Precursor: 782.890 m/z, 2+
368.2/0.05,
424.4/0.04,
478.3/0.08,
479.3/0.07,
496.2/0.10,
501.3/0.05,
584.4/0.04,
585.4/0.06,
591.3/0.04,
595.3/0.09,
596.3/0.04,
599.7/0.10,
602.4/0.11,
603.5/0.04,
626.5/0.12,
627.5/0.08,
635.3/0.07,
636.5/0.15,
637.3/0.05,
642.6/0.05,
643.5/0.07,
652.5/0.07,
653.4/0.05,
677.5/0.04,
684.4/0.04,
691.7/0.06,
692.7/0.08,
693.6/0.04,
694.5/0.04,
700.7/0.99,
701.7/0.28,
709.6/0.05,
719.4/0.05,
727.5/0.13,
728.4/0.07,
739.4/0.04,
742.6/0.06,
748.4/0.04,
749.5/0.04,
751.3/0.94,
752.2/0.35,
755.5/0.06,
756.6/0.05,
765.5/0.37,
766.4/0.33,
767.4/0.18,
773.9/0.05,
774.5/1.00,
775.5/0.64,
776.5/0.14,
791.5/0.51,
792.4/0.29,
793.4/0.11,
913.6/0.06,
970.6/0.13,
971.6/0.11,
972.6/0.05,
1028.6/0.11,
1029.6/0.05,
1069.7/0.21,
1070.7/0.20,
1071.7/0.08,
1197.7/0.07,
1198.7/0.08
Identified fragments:
700.7 b13++
791.5 y7
792.4 y7 M+1
1069.7 b10
970.6 b9
602.4 b5
496.2 y4
595.3 y5
478.3 y4-H2O
1197.7 b11
585.4 b5-NH3
642.6 b6-NH3
773.9 precursor-H2O++
368.2 y3
603.5 b5 M+1
596.3 y5 M+1
584.4 b5-H2O
Rank 1: IGRKFGDPVVQSDM(+15.99)
Est. probability: 0.99
PTMs: oxidation on M14; Chemical formula: C67H109N19O22S; Calculated monoisotopic mass: 1563.7715 Da; Bonds covered: 6 of 13; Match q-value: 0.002; Source protein: Heat shock 70 kDa protein 1A (HSPA1A, P0DMV8); Protein positions: 74-87; Peptide ends: one end was not made by the enzyme; Residues the ladder does not order: I1-F5, G6-D7, P8-V9, S12-D13

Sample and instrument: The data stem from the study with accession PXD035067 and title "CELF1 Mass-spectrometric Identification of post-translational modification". Material from Homo sapiens was analysed. Sample conditions: strain: MCF-10A; material: cells, GFP-CELF1 immunoprecipitate gel band; genotype: overexpression of GFP-tagged wild-type CELF1; extract: chymotrypsin digest. Cleavage enzyme: chymotrypsin. MS/MS on Orbitrap Fusion Lumos, fragmentation by CID. Expect fragment mass errors of up to 0.5 m/z.